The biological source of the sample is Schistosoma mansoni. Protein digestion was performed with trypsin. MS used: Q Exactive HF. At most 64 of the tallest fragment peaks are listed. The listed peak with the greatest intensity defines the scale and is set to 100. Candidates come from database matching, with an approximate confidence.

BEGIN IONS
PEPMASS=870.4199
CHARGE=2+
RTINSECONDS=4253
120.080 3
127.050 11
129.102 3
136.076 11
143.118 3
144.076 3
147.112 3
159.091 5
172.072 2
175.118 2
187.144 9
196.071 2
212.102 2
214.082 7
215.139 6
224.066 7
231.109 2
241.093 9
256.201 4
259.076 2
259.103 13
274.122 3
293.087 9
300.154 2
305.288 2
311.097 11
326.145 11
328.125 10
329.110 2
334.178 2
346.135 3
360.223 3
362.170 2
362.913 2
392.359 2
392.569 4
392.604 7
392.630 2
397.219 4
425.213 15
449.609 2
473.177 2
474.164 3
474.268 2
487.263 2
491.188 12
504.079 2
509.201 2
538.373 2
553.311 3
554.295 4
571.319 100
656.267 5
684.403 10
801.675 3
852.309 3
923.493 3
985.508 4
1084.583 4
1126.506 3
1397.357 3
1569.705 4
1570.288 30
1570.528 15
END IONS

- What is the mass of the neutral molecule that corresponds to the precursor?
  The m/z less the proton mass (1.00728), all multiplied by 2, is 1738.825 Da.

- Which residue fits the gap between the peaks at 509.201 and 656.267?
  Difference 147.066, in line with phenylalanine (F) (residue mass 147.068).

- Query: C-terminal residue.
  Lysine (K)

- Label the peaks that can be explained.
  y1 = 147.112; y3 = 360.223; y4 = 474.268; y5 = 571.319; y6 = 684.403; y8 = 985.508; y9 = 1084.583; b1 = 172.072; b2 = 259.103; b3 = 346.135; b4 = 509.201; b5 = 656.267; y1-H2O = 129.102; y5-NH3 = 554.295; b2-H2O = 241.093; b3-H2O = 328.125; b3-NH3 = 329.110; b4-H2O = 491.188; a1 = 144.076; a2 = 231.109; PN internal = 212.102; PNN internal = 326.145; FVD internal = 362.170; PNNV internal = 425.213; immonium F = 120.080; immonium Y = 136.076; immonium W = 159.091

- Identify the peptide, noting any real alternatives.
  (+57.02)-NSSYFVDWIPNNVK
Certainty: probable
Lower-ranked matches: -

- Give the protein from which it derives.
  Tubulin beta chain (A0A3Q0KDZ1), residues 337 to 350.